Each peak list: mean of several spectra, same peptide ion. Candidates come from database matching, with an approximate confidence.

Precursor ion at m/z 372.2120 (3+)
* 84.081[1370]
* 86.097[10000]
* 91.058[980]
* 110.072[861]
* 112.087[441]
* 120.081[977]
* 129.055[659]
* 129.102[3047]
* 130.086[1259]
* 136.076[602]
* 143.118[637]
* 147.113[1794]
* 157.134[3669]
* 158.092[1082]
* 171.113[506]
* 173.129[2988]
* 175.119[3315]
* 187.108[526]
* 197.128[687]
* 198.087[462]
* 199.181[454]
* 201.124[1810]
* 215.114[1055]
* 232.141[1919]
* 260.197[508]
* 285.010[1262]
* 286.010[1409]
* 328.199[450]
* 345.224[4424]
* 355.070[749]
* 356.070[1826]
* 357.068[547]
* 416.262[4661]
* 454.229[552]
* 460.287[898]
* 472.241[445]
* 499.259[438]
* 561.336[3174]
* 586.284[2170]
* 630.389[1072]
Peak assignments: {"y1 +R": 175.119, "y2 +G": 232.141, "y3 +L": 345.224, "y4 +A": 416.262, "b4": 472.241, "b5 +N": 586.284, "y1-NH3": 158.092, "y2-NH3": 215.114, "y3-NH3": 328.199, "b4-H2O": 454.229, "a2": 201.124, "internal LG-CO": 143.118, "internal LG": 171.113, "Imm-K-NH3": 84.081, "Imm-L/I": 86.097, "Imm-R-NH3": 112.087}
Call: DLKDNIALGR
Certainty: confident, 99%
Molecular formula: C47H83N15O16; Calculated monoisotopic mass: 1113.6142 Da; Matched intensity: 53%; Protein match: Chain length determinant protein (wzzB, P76372); Location: 166-175; Organism: Escherichia coli

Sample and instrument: Sample from Escherichia coli. MS2 fragmentation method: HCD.